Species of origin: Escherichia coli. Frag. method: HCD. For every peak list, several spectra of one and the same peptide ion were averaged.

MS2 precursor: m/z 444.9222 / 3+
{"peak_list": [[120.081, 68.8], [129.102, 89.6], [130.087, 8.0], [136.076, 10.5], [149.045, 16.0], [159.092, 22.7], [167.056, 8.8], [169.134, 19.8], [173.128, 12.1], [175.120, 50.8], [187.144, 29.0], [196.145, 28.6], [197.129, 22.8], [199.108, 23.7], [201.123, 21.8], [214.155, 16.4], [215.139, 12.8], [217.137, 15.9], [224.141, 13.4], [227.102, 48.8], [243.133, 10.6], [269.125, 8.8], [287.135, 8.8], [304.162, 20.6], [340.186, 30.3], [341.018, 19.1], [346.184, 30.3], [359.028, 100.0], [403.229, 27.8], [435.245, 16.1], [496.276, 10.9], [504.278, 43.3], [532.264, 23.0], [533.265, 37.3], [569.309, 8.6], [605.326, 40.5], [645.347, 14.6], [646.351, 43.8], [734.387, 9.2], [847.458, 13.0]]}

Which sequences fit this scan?
LKPELFTTVER
Confidence: 99%

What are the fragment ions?
imm(F) (120.081) | y1 (175.120) | y2-NH3 (287.135) | y2 (304.162) | internal PEL (340.186) | y3 (403.229) | y4 (504.278) | y5 (605.326) | y6-H2O (734.387)

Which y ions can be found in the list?
y1, y2, y3, y4 and y5.

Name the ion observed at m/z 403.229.
The m/z 403.229 peak is y3, meaning the last 3 residues (VER), charge 1+.